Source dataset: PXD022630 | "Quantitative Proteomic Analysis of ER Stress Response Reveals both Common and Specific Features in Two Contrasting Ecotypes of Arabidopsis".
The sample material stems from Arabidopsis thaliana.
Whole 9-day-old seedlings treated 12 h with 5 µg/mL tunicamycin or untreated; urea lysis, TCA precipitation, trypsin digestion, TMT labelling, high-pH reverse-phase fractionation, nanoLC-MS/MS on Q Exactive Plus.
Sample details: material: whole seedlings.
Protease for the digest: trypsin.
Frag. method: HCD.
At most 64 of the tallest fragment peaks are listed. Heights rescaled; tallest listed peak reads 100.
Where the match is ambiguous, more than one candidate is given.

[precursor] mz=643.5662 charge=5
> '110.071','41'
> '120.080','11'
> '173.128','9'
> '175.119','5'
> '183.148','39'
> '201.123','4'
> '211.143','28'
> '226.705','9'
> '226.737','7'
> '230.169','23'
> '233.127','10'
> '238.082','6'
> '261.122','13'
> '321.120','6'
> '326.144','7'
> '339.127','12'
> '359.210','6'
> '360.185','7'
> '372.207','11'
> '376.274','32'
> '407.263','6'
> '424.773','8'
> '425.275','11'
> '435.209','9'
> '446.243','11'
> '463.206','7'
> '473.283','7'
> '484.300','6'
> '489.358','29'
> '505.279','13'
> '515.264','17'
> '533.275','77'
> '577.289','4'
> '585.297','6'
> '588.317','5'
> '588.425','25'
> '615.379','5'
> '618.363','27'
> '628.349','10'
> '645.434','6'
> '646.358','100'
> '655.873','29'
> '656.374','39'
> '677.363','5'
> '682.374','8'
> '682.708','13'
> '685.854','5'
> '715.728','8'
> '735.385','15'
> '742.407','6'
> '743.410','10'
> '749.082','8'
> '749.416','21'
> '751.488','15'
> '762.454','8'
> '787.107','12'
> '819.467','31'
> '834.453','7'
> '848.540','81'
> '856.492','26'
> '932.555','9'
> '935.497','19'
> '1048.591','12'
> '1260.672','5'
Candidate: (tmt)-ESSIPLITVFDK(tmt)DPNNHPYVIK(tmt) [confident, 99%]
Modified residues: a TMT 6/10/11-plex tag on the N-terminus, a TMT 6/10/11-plex tag on K12 and a TMT 6/10/11-plex tag on K22 | Molecular formula: C140[13C]12H240N31[15N]3O41 | Precursor error: -3.3 ppm | Bond coverage: 14 of 21 | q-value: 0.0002 | Stretches of unproven order: T8-V9, F10-D13, P14-H17
Annotation: 376.274 -> y1, 489.358 -> y2, 588.425 -> y3, 751.488 -> y4, 848.540 -> y5, 424.773 -> y5 2+, 655.873 -> y9 2+, 682.374 -> y13 3+, 749.082 -> y15 3+, 359.210 -> b1, 446.243 -> b2, 533.275 -> b3, 646.358 -> b4, 743.410 -> b5, 856.492 -> b6, 515.264 -> b3-H2O, 628.349 -> b4-H2O, 505.279 -> a3, 618.363 -> a4, 173.128 -> internal-SI-CO, 183.148 -> internal-IP-CO, 201.123 -> internal-SI, 211.143 -> internal-IP, 233.127 -> internal-PY-CO, 261.122 -> internal-PY, 326.144 -> internal-PNN, 360.185 -> internal-PYV, 425.275 -> internal-PLIT, 463.206 -> internal-PNNH, 473.283 -> internal-DK(tmt), 588.317 -> internal-DK(tmt)D, 735.385 -> internal-FDK(tmt)D, 110.071 -> imm H, 120.080 -> imm F, 230.169 -> cleaved tag, 656.374 -> y9 2+ isotope, 682.708 -> y13 3+ isotope